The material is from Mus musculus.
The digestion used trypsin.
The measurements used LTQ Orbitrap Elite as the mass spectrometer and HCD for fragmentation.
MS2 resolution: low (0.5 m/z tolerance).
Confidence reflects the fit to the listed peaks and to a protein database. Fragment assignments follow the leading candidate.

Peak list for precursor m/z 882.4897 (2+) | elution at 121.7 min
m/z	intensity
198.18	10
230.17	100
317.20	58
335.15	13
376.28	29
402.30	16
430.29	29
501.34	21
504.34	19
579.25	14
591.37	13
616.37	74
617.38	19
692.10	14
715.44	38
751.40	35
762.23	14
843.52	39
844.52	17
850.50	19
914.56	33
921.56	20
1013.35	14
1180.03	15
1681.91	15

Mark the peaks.
376.28: y1 +K(+229.16), 504.34: y2 +Q, 591.37: y3 +S, 751.40: y4 +C(+57.02), 850.50: y5 +V, 921.56: y6 +A, 317.20: b1 +(+229.16)-S, 430.29: b2 +L, 501.34: b3 +A, 616.37: b4 +D, 715.44: b5 +V, 843.52: b6 +Q, 914.56: b7 +A, 402.30: a2, 617.38: b4 iso1, 844.52: b6 iso1

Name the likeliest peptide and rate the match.
(+229.16)-SLADVQAVC(+57.02)SQK(+229.16)
ID confidence: 99%

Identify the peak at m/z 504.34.
The ion y2 accounts for m/z 504.34: the last 2 residues (QK), charge 1+.

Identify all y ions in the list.
y1, y2, y3, y4, y5 and y6.

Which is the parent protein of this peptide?
Ribonuclease pancreatic (RNASE1, P61823, Bos taurus), residues 76 to 87.

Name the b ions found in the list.
b1, b2, b3, b4, b5, b6 and b7.